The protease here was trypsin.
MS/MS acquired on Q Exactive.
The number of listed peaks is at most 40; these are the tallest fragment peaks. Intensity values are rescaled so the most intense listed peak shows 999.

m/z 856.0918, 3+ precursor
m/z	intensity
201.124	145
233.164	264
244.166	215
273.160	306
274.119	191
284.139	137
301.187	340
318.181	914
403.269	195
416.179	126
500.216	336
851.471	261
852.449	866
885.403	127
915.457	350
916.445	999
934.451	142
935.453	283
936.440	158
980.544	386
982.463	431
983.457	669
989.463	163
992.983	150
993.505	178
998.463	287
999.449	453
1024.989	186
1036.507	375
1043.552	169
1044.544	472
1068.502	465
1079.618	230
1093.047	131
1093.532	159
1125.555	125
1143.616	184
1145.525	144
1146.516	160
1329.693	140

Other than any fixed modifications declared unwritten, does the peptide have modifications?
Yep: deamidation on Q17 and oxidation on M18.

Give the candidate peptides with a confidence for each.
LGFLSAEQFDEWVKPEQ[Deamidated]M[Oxidation]LGPK, probability 90%

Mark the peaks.
244.166 -> y2, 301.187 -> y3, 318.181 -> b3, 416.179 -> int SAEQ, 852.449 -> y8-64, 916.445 -> y8, 980.544 -> y9-64, 989.463 -> y16(2+), 992.983 -> y17-64(2+), 993.505 -> b9, 1024.989 -> y17(2+), 1036.507 -> y18-64(2+), 1044.544 -> y9, 1068.502 -> y18(2+), 1079.618 -> y10-64, 1143.616 -> y10, 1329.693 -> y11

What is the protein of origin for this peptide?
fumarate hydratase (M513_11547, A0A085LRI7), residues 1570 to 1591; it is shared, with other genes numbering 1.

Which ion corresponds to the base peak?
m/z 916.445 is assigned as y8, that is, the last 8 residues (PEQMLGPK), charge 1+.

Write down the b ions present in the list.
b3 and b9.